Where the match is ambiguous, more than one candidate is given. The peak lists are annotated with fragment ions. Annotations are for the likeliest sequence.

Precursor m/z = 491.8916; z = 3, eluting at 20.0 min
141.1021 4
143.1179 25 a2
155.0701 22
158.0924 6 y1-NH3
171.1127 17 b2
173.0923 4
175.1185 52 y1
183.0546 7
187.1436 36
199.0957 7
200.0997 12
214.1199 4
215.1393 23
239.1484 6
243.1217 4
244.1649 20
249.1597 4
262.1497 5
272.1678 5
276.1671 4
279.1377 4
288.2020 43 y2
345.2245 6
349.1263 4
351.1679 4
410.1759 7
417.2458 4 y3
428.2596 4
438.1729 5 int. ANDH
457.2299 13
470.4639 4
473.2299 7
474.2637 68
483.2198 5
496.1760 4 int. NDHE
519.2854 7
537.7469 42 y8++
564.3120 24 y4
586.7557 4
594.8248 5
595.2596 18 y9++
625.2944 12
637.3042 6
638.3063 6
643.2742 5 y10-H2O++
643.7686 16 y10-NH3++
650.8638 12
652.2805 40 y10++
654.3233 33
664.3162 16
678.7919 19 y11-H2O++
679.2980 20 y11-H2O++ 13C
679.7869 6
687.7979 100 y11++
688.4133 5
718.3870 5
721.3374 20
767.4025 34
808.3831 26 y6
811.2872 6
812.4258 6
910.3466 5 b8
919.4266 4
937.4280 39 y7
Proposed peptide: VANDHEEDFELR (0.99)
Formula: C62H92N18O24 | Monoisotopic mass: 1472.6532 Da | Precursor error: -0.1 ppm | Matched intensity: 51% | Bonds covered: 10 of 11 | Protein match: Transportin-3 (TNPO3, Q9Y5L0) | Protein positions: 807-818 | Organism: Homo sapiens | Residues whose order the peaks leave open: E7-D8

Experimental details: Origin (species): Homo sapiens. A COFRADIC protocol is applied to enrich ubiquitinated peptides from a native human Jurkat cell lysate and map endogenous ubiquitination sites without tagged ubiquitin or remnant antibodies. A single lysate was processed and its COFRADIC fractions were analysed separately by LC-MS/MS. Experimental condition: run type: fraction series; strain: Jurkat; material: cell lysate; extract: ubiquitinated peptides (COFRADIC enrichment); method: Q Exactive. Which fragmentation method? HCD.